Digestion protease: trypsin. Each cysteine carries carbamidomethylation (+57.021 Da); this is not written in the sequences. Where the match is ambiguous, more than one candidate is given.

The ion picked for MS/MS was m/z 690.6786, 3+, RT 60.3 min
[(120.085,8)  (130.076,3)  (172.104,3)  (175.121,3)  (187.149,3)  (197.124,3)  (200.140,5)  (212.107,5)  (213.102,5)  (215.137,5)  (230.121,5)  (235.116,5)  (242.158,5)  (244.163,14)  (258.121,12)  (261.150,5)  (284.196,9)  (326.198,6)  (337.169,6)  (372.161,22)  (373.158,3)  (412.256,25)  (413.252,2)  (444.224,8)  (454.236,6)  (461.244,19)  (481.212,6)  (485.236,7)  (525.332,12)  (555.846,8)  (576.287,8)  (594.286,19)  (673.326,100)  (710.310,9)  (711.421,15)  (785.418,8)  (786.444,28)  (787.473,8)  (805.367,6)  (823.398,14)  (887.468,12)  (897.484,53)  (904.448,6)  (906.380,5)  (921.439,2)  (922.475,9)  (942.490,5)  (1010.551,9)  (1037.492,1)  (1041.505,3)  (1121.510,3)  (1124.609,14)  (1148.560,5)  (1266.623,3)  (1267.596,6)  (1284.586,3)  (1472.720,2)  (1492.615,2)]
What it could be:
  FAQYAEIVNFTLPDGTQR (90%)
Modified residues: none
Formula: C94H140N24O29
Calculated monoisotopic mass: 2069.0218 Da
Peak assignments: y1 = 175.121, y4 = 461.244, y6 = 673.326, y6 2+ = 337.169, y8 = 887.468, y10 = 1148.560, b6 = 710.310, b7 = 823.398, b8 = 922.475, y4-NH3 = 444.224, y13-NH3 = 1472.720, b8-H2O = 904.448, b11-H2O = 1266.623, b11-NH3 = 1267.596